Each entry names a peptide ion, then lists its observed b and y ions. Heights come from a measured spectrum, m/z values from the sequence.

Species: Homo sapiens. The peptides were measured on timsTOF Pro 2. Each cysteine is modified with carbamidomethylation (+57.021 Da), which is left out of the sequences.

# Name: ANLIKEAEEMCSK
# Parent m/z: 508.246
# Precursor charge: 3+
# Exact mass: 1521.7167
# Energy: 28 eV
|Peak|Ion m/z|norm. int.|Ion|
|-----|-----|-----|-----|
|1|525.216|716|y(4)|
|2|654.259|749|y(5)|
|3|669.326|999|y(11)++|
|4|688.813|708|b(12)++|
|5|783.301|699|y(6)|
|6|854.338|366|y(7)|
|7|983.381|83|y(8)|
END

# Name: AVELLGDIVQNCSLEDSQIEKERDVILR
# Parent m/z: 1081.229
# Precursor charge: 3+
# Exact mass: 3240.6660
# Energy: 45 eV
|Peak|Ion m/z|norm. int.|Ion|
|-----|-----|-----|-----|
|1|413.239|999|b(4)|
|2|526.324|549|b(5)|
|3|698.372|435|b(7)|
|4|743.423|724|y(12)++|
|5|811.456|579|b(8)|
|6|910.524|450|b(9)|
|7|1102.552|465|y(18)++|
|8|1166.582|572|y(19)++|
|9|1216.116|755|y(20)++|
|10|1272.658|557|y(21)++|
|11|1358.682|694|y(23)++|
|12|1415.224|511|y(24)++|
END

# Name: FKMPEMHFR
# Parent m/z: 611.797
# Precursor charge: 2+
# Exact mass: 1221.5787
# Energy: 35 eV
|Peak|Ion m/z|norm. int.|Ion|
|-----|-----|-----|-----|
|1|276.171|904|b(2)|
|2|322.187|999|y(2)|
|3|407.211|670|b(3)|
|4|590.287|303|y(4)|
|5|719.329|354|y(5)|
|6|816.382|550|y(6)|
|7|947.423|519|y(7)|
|8|1075.518|341|y(8)|
END

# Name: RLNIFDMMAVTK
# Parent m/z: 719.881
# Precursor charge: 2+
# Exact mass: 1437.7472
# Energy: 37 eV
|Peak|Ion m/z|norm. int.|Ion|
|-----|-----|-----|-----|
|1|248.160|999|y(2)|
|2|347.229|893|y(3)|
|3|384.235|850|b(3)|
|4|418.266|500|y(4)|
|5|680.347|383|y(6)|
|6|759.415|680|b(6)|
|7|890.455|425|b(7)|
|8|1021.496|351|b(8)|
|9|1092.533|638|b(9)|
|10|1191.601|510|b(10)|
|11|1282.653|138|y(11)|
|12|1292.649|244|b(11)|
END

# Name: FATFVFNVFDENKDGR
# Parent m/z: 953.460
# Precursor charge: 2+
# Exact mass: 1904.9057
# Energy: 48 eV
|Peak|Ion m/z|norm. int.|Ion|
|-----|-----|-----|-----|
|1|467.229|372|b(4)|
|2|475.262|999|y(4)|
|3|566.297|176|b(5)|
|4|718.348|646|y(6)|
|5|827.409|382|b(7)|
|6|833.375|313|y(7)|
|7|980.443|313|y(8)|
|8|1073.546|392|b(9)|
|9|1079.512|627|y(9)|
|10|1193.555|411|y(10)|
|11|1340.623|548|y(11)|
END

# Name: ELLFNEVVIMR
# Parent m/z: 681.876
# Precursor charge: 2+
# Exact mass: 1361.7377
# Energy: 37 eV
|Peak|Ion m/z|norm. int.|Ion|
|-----|-----|-----|-----|
|1|243.134|772|b(2)|
|2|306.159|616|y(2)|
|3|356.218|533|b(3)|
|4|419.243|805|y(3)|
|5|503.286|477|b(4)|
|6|518.312|999|y(4)|
|7|617.380|255|y(5)|
|8|746.372|233|b(6)|
|9|746.423|477|y(6)|
|10|845.440|516|b(7)|
|11|860.466|810|y(7)|
|12|944.509|350|b(8)|
|13|1007.534|588|y(8)|
|14|1120.618|411|y(9)|
END

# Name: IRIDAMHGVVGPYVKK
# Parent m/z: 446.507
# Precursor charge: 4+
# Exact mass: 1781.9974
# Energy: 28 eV
|Peak|Ion m/z|norm. int.|Ion|
|-----|-----|-----|-----|
|1|275.208|519|y(2)|
|2|374.276|497|y(3)|
|3|383.277|275|b(3)|
|4|419.224|556|b(7)++|
|5|447.734|999|b(8)++|
|6|473.790|572|y(9)++|
|7|497.269|508|b(9)++|
|8|498.303|302|b(4)|
|9|537.340|610|y(4)|
|10|542.319|832|y(10)++|
|11|546.803|524|b(10)++|
|12|569.341|330|b(5)|
|13|575.313|437|b(11)++|
|14|634.392|340|y(5)|
|15|691.414|221|y(6)|
|16|700.381|583|b(6)|
|17|757.413|373|y(14)++|
|18|790.482|313|y(7)|
|19|837.440|378|b(7)|
|20|894.461|140|b(8)|
|21|946.572|330|y(9)|
|22|1092.598|281|b(10)|
END

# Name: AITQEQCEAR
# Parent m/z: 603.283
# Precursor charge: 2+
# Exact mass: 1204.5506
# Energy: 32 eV
|Peak|Ion m/z|norm. int.|Ion|
|-----|-----|-----|-----|
|1|375.199|488|y(3)|
|2|535.229|440|y(4)|
|3|663.288|472|y(5)|
|4|792.331|677|y(6)|
|5|920.389|315|y(7)|
|6|1021.437|999|y(8)|
END

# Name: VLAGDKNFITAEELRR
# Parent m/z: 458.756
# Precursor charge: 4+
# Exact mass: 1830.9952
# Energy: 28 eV
|Peak|Ion m/z|norm. int.|Ion|
|-----|-----|-----|-----|
|1|213.160|192|b(2)|
|2|287.177|221|y(4)++|
|3|331.220|218|y(2)|
|4|351.698|200|y(5)++|
|5|387.217|318|y(6)++|
|6|437.741|237|y(7)++|
|7|444.304|276|y(3)|
|8|456.245|168|b(5)|
|9|494.283|376|y(8)++|
|10|567.817|447|y(9)++|
|11|573.347|360|y(4)|
|12|624.838|999|y(10)++|
|13|630.335|147|b(12)++|
|14|688.886|237|y(11)++|
|15|694.856|108|b(13)++|
|16|698.383|147|b(7)|
|17|702.389|202|y(5)|
|18|746.399|505|y(12)++|
|19|773.426|150|y(6)|
|20|774.910|723|y(13)++|
|21|810.429|678|y(14)++|
|22|845.452|260|b(8)|
|23|874.474|231|y(7)|
|24|987.558|197|y(8)|
|25|1134.627|142|y(9)|
END

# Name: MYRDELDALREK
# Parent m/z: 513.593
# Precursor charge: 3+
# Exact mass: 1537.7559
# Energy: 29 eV
|Peak|Ion m/z|norm. int.|Ion|
|-----|-----|-----|-----|
|1|308.692|638|y(5)++|
|2|366.206|730|y(6)++|
|3|422.748|553|y(7)++|
|4|432.257|290|y(3)|
|5|487.269|645|y(8)++|
|6|544.783|779|y(9)++|
|7|545.341|439|y(4)|
|8|566.239|354|b(4)|
|9|616.378|475|y(5)|
|10|622.833|730|y(10)++|
|11|695.282|999|b(5)|
|12|696.832|800|b(11)++|
|13|704.365|638|y(11)++|
|14|731.405|617|y(6)|
|15|808.366|283|b(6)|
|16|844.489|340|y(7)|
|17|923.393|390|b(7)|
|18|994.430|453|b(8)|
END

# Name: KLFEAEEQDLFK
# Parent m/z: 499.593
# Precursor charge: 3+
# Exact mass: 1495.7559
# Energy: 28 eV
|Peak|Ion m/z|norm. int.|Ion|
|-----|-----|-----|-----|
|1|294.181|384|y(2)|
|2|295.171|448|b(5)++|
|3|389.255|503|b(3)|
|4|424.213|360|b(7)++|
|5|490.240|735|y(8)++|
|6|518.297|871|b(4)|
|7|522.292|599|y(4)|
|8|589.334|999|b(5)|
|9|650.351|831|y(5)|
|10|718.377|256|b(6)|
|11|779.393|751|y(6)|
|12|847.420|320|b(7)|
|13|908.436|384|y(7)|
|14|979.473|384|y(8)|
|15|1108.516|272|y(9)|
END

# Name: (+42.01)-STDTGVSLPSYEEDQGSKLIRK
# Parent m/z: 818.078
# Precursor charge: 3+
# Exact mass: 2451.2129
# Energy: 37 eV
|Peak|Ion m/z|norm. int.|Ion|
|-----|-----|-----|-----|
|1|346.124|301|b(3)|
|2|447.172|514|b(4)|
|3|504.194|999|b(5)|
|4|603.262|411|b(6)|
|5|690.294|397|b(7)|
|6|801.531|698|y(7)|
|7|803.378|566|b(8)|
|8|825.428|66|y(14)++|
|9|881.970|654|y(15)++|
|10|925.486|933|y(16)++|
|11|975.021|683|y(17)++|
|12|1003.531|720|y(18)++|
|13|1054.055|948|y(19)++|
|14|1111.569|323|y(20)++|
|15|1649.849|463|y(14)|
END